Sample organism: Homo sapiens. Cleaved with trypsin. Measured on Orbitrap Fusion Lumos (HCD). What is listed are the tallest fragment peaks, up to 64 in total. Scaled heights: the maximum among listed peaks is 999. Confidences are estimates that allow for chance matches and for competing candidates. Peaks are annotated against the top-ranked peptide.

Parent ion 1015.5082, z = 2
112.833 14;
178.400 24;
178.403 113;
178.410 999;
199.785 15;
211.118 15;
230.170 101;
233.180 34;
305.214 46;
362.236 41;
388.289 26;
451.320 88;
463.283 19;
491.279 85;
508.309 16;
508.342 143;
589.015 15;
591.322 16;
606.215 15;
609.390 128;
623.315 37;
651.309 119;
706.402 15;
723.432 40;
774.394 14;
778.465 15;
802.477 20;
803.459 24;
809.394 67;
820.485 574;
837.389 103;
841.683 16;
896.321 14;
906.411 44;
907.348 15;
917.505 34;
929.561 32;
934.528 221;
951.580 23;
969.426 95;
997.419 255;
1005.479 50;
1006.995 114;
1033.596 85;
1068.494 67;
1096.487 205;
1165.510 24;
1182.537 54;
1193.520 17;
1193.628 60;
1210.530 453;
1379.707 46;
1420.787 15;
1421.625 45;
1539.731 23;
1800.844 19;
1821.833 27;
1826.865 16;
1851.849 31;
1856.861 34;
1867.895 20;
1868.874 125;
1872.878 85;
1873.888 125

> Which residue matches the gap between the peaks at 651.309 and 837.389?
The gap is 186.080, which matches tryptophan (W), residue mass 186.079.

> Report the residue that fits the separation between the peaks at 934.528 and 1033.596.
The residue matching the gap of 99.068 is valine (V), residue mass 99.068.

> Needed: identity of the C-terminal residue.
K, that is, lysine.

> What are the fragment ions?
451.320 (y1 +K[TMTpro]) | 508.342 (y2 +G) | 609.390 (y3 +T) | 723.432 (y4 +N) | 820.485 (y5 +P) | 934.528 (y6 +N) | 1033.596 (y7 +V) | 1193.628 (y8 +C[Carbamidomethyl]) | 1379.707 (y9 +W) | 1539.731 (y10 +C[Carbamidomethyl]) | 362.236 (b1 +[TMTpro]-G) | 491.279 (b2 +E) | 651.309 (b3 +C[Carbamidomethyl]) | 837.389 (b4 +W) | 997.419 (b5 +C[Carbamidomethyl]) | 1096.487 (b6 +V) | 1210.530 (b7 +N) | 1421.625 (b9 +PN) | 706.402 (y4-NH3) | 802.477 (y5-H2O) | 803.459 (y5-NH3) | 917.505 (y6-NH3) | 463.283 (a2) | 623.315 (a3) | 809.394 (a4) | 969.426 (a5) | 1068.494 (a6) | 1182.537 (a7) | 1006.995 (parent-NH3^2) | 606.215 (internal-C[Carbamidomethyl]WC[Carbamidomethyl]V) | 305.214 (intact tag)

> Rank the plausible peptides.
  [TMTpro]-GEC[Carbamidomethyl]WC[Carbamidomethyl]VNPNTGK[TMTpro] 99%

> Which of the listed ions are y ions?
y1, y2, y3, y4, y5, y6, y7, y8, y9 and y10.

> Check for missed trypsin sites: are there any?
Missed sites: 0.

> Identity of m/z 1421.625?
m/z 1421.625 is due to b9, that is, the first 9 residues (GECWCVNPN), charge 1+.